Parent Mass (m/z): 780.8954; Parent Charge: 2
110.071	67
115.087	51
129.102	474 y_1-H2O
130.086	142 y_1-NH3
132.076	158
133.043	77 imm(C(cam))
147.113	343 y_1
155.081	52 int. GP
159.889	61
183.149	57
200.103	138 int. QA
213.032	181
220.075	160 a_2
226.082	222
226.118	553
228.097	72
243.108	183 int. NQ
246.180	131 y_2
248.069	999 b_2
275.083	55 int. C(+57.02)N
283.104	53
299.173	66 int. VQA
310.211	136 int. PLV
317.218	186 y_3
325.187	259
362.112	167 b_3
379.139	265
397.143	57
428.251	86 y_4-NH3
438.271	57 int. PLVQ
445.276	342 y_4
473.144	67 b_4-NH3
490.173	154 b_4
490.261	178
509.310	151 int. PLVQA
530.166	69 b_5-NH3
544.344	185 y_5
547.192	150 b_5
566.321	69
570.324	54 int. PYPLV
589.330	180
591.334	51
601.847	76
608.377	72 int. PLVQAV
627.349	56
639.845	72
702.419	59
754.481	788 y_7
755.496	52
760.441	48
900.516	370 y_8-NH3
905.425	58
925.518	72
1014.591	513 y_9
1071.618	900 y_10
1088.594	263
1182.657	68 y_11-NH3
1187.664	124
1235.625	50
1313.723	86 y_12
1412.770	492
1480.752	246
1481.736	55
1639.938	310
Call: SC(+57.02)NQGPYPLVQAVK [99%]
Elemental formula: C68H109N19O21S | Calculated monoisotopic mass: 1559.7766 Da | Bonds covered: 10 of 13 | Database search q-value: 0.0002 | From protein: Chitinase-3-like protein 2 (CHI3L2, Q15782) | Taxon: Homo sapiens | Order taken from the database: S1-C2, P6-Y7, P8-L9

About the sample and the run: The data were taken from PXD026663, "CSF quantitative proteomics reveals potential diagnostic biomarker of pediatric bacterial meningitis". The sample was obtained from Homo sapiens. The sample: material: cerebrospinal fluid. Protease for the digest: trypsin. The spectra were recorded on Q Exactive. The peak lists were processed by MaxQuant, which moves fragments of known charge to their 1+ m/z.